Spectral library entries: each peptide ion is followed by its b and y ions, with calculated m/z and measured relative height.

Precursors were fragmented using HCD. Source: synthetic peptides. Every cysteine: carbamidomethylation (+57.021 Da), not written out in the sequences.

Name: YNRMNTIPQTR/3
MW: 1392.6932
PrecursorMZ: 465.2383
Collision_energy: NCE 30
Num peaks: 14
175.119 6 y(1)
251.143 13 y(4)++
276.167 2 y(2)
340.153 2 b(5)++
390.677 4 b(6)++
404.225 4 y(3)
434.215 3 b(3)
501.278 100 y(4)
565.255 1 b(4)
614.362 1 y(5)
615.822 2 y(10)++
679.298 6 b(5)
780.346 26 b(6)
893.430 2 b(7)

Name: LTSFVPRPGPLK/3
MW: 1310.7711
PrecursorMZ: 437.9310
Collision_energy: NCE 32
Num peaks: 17
147.113 22 y(1)
215.139 21 b(2)
260.197 4 y(2)
357.250 2 y(3)
382.742 29 y(7)++
414.271 2 y(4)
432.277 19 y(8)++
449.239 2 b(4)
505.811 10 y(9)++
511.324 8 y(5)
549.327 30 y(10)++
599.851 20 y(11)++
667.425 2 y(6)
764.478 100 y(7)
863.546 18 y(8)
1010.615 6 y(9)
1097.647 2 y(10)

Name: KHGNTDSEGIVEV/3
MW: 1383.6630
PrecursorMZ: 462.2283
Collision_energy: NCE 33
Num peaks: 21
118.086 100 y(1)
219.116 1 b(4)++
247.129 10 y(2)
266.161 7 b(2)
323.183 4 b(3)
327.154 3 b(6)++
346.197 2 y(3)
370.670 5 b(7)++
435.191 6 b(8)++
437.226 2 b(4)
463.702 69 b(9)++
520.244 33 b(10)++
538.273 3 b(5)
569.778 7 b(11)++
653.300 9 b(6)
740.332 3 b(7)
847.404 1 y(8)
869.375 5 b(8)
926.396 61 b(9)
1039.480 31 b(10)
1138.549 2 b(11)

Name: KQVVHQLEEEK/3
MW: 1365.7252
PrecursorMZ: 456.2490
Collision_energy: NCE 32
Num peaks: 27
147.113 89 y(1)
257.161 10 b(2)
276.155 81 y(2)
296.682 46 b(5)++
356.229 17 b(3)
360.711 56 b(6)++
388.195 8 y(6)++
405.198 31 y(3)
417.253 16 b(7)++
455.298 42 b(4)
456.725 100 y(7)++
481.775 27 b(8)++
506.259 30 y(8)++
534.241 55 y(4)
546.296 22 b(9)++
555.793 29 y(9)++
592.357 65 b(5)
610.817 51 b(10)++
619.822 27 y(10)++
647.325 83 y(5)
720.415 8 b(6)
775.383 51 y(6)
833.499 3 b(7)
912.442 32 y(7)
962.542 3 b(8)
1011.511 17 y(8)
1091.584 3 b(9)